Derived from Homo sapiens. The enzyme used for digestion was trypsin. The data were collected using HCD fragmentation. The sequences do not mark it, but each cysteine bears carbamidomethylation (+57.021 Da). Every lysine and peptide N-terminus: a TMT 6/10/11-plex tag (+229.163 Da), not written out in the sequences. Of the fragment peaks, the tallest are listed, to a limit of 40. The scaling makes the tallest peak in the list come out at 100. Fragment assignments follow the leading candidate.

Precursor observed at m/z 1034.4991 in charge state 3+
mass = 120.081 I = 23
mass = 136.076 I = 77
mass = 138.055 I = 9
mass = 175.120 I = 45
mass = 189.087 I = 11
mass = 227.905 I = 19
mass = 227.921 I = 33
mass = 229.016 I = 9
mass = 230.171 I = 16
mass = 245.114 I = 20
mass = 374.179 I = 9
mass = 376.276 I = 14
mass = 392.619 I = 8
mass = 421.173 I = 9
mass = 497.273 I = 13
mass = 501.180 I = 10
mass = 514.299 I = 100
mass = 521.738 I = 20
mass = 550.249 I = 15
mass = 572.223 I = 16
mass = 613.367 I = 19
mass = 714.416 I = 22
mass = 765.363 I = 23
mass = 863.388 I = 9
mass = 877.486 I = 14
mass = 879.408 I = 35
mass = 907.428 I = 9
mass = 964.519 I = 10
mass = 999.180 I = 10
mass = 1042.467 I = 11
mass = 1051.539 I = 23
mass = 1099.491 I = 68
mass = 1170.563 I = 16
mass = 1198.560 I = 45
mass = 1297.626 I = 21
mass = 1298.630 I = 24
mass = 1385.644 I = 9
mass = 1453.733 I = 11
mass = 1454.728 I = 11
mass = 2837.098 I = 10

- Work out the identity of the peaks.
  175.120 → y1 +R
514.299 → y4 +PLE
613.367 → y5 +V
714.416 → y6 +T
877.486 → y7 +Y
964.519 → y8 +S
1051.539 → y9 +S
1453.733 → y13
765.363 → b4
879.408 → b5 +N
1042.467 → b6 +Y
1099.491 → b7 +G
1198.560 → b8 +V
1297.626 → b9 +V
497.273 → y4-17
1170.563 → a8
189.087 → internal-ST
136.076 → imm(Y)
230.171 → tag ion
1298.630 → b9 isotope
1454.728 → y13 isotope

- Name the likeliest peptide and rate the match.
  YNEENYGVVSTYDSSLSSYTVPLER (near certain, 99%)

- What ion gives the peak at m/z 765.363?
  The peak at m/z 765.363 is the ion b4, which here means the first 4 residues (YNEE), charge 1+.

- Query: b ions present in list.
  b4, b5, b6, b7, b8 and b9.

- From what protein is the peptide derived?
  Ataxin-2 (ATXN2, Q99700), residues 404 to 428.

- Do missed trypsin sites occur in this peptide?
  None present.